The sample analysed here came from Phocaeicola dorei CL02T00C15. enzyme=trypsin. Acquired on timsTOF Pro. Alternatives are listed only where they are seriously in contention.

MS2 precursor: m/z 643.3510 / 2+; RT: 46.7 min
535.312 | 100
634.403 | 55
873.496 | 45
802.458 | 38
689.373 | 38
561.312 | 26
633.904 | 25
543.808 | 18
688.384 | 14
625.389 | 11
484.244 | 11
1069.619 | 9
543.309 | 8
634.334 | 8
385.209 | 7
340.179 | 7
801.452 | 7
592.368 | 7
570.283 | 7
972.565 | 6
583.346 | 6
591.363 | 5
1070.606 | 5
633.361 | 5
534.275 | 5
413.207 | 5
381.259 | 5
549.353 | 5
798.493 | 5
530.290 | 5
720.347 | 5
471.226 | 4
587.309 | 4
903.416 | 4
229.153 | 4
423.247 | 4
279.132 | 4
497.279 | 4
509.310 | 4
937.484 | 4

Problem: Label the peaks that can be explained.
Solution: 535.312 y9 2+, 873.496 y7, 802.458 y6, 689.373 y5, 561.312 y4, 484.244 b5, 1069.619 y9, 543.309 y4-H2O, 385.209 a4, 972.565 y8, 413.207 b4, 509.310 PVAIQ internal

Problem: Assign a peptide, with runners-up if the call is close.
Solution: TDPVAIQSIWR
P(correct): 0.99

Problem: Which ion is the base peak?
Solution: The peak at m/z 535.312 is the ion y9 2+, which here means the last 9 residues (PVAIQSIWR), charge 2+.

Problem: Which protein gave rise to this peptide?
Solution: NigD-like protein (F2Y51_16280, A0A4Q5HN02), residues 114 to 124; the same sequence is also encoded elsewhere (other genes: 4).